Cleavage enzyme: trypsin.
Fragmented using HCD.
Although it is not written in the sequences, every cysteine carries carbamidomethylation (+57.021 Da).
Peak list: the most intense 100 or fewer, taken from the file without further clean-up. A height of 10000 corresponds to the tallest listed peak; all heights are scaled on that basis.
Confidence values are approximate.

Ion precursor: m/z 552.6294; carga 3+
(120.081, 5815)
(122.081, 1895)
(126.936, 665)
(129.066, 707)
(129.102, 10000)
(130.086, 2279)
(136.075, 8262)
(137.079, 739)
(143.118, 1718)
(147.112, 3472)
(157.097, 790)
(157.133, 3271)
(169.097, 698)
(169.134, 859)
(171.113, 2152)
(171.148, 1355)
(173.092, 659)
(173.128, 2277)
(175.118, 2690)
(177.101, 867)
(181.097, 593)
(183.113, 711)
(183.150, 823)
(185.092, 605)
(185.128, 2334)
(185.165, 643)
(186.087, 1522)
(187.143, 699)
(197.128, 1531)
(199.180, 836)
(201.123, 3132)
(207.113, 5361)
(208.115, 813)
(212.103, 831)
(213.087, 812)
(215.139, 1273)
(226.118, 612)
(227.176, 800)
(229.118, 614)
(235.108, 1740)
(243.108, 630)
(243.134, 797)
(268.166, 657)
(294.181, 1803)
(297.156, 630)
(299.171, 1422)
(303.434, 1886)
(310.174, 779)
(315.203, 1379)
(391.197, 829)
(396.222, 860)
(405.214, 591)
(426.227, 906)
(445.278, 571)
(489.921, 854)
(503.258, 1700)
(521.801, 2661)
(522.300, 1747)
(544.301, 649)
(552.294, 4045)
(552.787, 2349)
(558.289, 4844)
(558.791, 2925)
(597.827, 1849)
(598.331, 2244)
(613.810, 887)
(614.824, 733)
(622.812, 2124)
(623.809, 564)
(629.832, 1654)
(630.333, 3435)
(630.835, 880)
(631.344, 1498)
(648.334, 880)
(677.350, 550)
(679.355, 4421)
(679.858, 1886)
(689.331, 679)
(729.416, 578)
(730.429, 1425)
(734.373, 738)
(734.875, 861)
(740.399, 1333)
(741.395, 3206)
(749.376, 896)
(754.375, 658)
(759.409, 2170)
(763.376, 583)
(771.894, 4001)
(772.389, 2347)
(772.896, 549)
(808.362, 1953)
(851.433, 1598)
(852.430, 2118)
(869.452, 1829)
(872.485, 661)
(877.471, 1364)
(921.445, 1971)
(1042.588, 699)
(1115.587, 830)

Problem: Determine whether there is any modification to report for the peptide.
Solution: No reportable modification.

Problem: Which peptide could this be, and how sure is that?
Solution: LGQLENEIQKAQER
Estimated confidence: firm, 99%

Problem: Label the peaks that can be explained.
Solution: a2+ 143.118, b2+ 171.113, y1+ 175.118, b3+ 299.171, y4+ 503.258, y9++ 558.289, y9++ M+1 558.791, y10-H2O++ 613.810, y10++ 622.812, y11++ 679.355, y11++ M+1 679.858, y12-H2O++ 734.373, y12-NH3++ 734.875, y6+ 759.409, y13-NH3++ 763.376, y13++ 771.894, y13++ M+1 772.389, y13++ M+2 772.896, y7+ 872.485, y9+ 1115.587

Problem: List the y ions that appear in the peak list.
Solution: y1, y4, y6, y7, y9, y10, y11 and y13.

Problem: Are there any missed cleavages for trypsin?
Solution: The number of missed sites is 1: after K10.

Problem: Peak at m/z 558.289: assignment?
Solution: m/z 558.289 is assigned as y9++, that is, the last 9 residues (NEIQKAQER), charge 2+.

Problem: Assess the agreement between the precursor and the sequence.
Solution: Using the theoretical m/z of 552.6286, one obtains an error of +1.5 ppm.